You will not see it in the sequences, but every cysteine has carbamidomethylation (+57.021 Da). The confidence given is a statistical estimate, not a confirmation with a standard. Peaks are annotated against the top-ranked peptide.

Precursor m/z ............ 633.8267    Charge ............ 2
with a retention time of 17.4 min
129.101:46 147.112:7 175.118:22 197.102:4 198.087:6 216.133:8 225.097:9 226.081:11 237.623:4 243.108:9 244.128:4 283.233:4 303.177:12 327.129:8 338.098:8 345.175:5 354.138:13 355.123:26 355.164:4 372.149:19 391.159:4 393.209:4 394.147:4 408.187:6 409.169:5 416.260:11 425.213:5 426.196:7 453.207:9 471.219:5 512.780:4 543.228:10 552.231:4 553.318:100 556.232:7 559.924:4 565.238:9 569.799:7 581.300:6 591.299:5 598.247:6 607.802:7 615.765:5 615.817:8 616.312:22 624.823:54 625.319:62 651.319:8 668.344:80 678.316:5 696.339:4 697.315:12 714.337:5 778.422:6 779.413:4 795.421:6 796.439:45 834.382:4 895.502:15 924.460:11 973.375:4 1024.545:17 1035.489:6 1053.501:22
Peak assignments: 175.12 = y1 +R | 303.18 = y2 +Q | 416.26 = y3 +L | 553.32 = y4 +H | 668.34 = y5 +N[+0.9840] | 796.44 = y6 +K | 895.50 = y7 +V | 1024.55 = y8 +E | 512.78 = y8^2 | 569.80 = y9^2 +N | 243.11 = b2 +QN | 372.15 = b3 +E | 471.22 = b4 +V | 714.34 = b6 +KN[+0.9840] | 651.32 = y5-NH3 | 779.41 = y6-NH3 | 225.10 = b2-H2O | 226.08 = b2-NH3 | 354.14 = b3-H2O | 355.12 = b3-NH3 | 453.21 = b4-H2O | 581.30 = b5-H2O | 697.32 = b6-NH3 | 624.82 = parent-H2O^2 | 625.32 = parent-NH3^2 | 216.13 = internal KN[+0.9840]-CO | 244.13 = internal KN[+0.9840]
Suggested sequence: QNEVKN[+0.9840]HLQR
Probability: 0.99
Chemical formula: C52H87N19O18
Theoretical neutral mass: 1265.6476 Da
Matched intensity: 67%
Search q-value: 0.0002
From protein: RNA methyltransferase, TrmA family (Fjoh_2500, A5FGZ1)
Species: Flavobacterium johnsoniae
Stretches of unproven order: none

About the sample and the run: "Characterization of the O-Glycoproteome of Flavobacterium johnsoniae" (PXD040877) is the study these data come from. In terms of species, the sample is from Flavobacterium johnsoniae UW101. Recorded for this sample: strain: UW101; material: soluble fraction; extract: SDS-PAGE gel bands, trypsin digest. Proteins were digested with trypsin. The experiment used Orbitrap Fusion Lumos as its mass spectrometer.